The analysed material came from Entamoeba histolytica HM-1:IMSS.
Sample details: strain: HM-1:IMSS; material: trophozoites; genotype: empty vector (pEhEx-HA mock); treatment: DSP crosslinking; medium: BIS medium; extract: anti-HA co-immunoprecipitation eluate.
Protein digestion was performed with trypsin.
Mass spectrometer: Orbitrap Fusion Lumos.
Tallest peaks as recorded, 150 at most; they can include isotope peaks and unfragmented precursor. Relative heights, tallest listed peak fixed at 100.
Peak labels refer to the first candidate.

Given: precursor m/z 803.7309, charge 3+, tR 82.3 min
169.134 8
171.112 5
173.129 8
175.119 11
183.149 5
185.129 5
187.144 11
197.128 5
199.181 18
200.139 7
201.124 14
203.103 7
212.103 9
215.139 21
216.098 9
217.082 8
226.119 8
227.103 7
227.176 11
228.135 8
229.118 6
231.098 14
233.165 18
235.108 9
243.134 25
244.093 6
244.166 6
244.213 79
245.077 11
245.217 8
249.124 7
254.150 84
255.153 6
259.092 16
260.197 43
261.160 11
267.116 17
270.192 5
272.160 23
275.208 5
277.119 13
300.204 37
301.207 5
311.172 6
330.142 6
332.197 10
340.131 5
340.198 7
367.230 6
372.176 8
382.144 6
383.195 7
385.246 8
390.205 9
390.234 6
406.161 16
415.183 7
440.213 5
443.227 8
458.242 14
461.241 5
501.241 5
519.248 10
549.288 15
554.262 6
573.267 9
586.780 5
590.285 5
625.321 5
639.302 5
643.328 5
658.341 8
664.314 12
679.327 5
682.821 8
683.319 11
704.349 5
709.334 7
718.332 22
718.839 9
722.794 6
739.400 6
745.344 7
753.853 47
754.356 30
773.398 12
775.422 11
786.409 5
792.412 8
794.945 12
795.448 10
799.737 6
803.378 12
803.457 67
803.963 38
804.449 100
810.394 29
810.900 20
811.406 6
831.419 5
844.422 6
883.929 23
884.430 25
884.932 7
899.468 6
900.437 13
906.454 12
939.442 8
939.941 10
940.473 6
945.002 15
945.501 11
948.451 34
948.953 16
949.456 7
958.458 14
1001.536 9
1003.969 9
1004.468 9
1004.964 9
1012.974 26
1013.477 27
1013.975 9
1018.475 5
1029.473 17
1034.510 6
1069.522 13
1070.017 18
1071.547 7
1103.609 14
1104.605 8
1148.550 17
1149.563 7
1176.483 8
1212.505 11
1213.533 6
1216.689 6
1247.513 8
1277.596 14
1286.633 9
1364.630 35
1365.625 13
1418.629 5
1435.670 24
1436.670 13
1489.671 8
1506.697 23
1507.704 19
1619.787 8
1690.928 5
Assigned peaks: internal LA = 185.129, internal TL-CO = 187.144, internal TL-H2O = 197.128, internal LL-CO = 199.181, internal DL-CO = 201.124, internal TL = 215.139, internal EN-CO = 216.098, internal SE = 217.082, internal LL = 227.176, internal DL = 229.118, internal EE-CO = 231.098, internal FL-CO = 233.165, internal LE = 243.134, internal EN = 244.093, a3 = 244.166, internal EF-CO = 249.124, b3-H2O = 254.150, b3-H2O isotope = 255.153, internal EE = 259.092, y2 = 260.197, internal FL = 261.160, b3 = 272.160, internal EF = 277.119, internal FLA = 332.197, b4-H2O = 367.230, internal LEE = 372.176, b4 = 385.246, internal EFL = 390.205, internal EEF = 406.161, internal EFLA = 461.241, internal LEEF = 519.248, y5 = 549.288, b6-H2O = 625.321, y11++ = 639.302, b6 = 643.328, y6 = 664.314, y12++ = 682.821, y12++ isotope = 683.319, y13-H2O++ = 709.334, y13++ = 718.332, y13++ isotope = 718.839, y14-NH3++ = 745.344, y14++ = 753.853, y14++ isotope = 754.356, y7 = 792.412, y15++ = 810.394, y15++ isotope = 810.900, y15++ 2nd isotope = 811.406, y16++ = 883.929, y16++ isotope = 884.430, y16++ 2nd isotope = 884.932, y8 = 906.454, y17-H2O++ = 939.442, y17-H2O++ isotope = 939.941, y17++ = 948.451, y17++ isotope = 948.953, y17++ 2nd isotope = 949.456, y18-H2O++ = 1003.969, y18-H2O++ isotope = 1004.468, y18-H2O++ 2nd isotope = 1004.964, y18++ = 1012.974, y18++ isotope = 1013.477, y18++ 2nd isotope = 1013.975, y9 = 1034.510, y19++ = 1069.522, y19++ isotope = 1070.017, y10 = 1148.550, y10 isotope = 1149.563, y11 = 1277.596, y12 = 1364.630, y12 isotope = 1365.625, y13-NH3 = 1418.629, y13 = 1435.670, y13 isotope = 1436.670, y14-NH3 = 1489.671, y14 = 1506.697, y14 isotope = 1507.704, y15 = 1619.787
Top hit: GTLLEEFLAASENQNKDSSDLK
Confidence: very strong, 99%
Also possible: n/a
Mods: none
Calculated mass: 2408.1707 Da
Precursor error: +0.1 ppm
Backbone bonds with an ion: 16 of 21
From protein: SPRY domain-containing protein (EHI_025470, C4M334)
Species: Entamoeba histolytica
Measured neutral mass: 2408.171 Da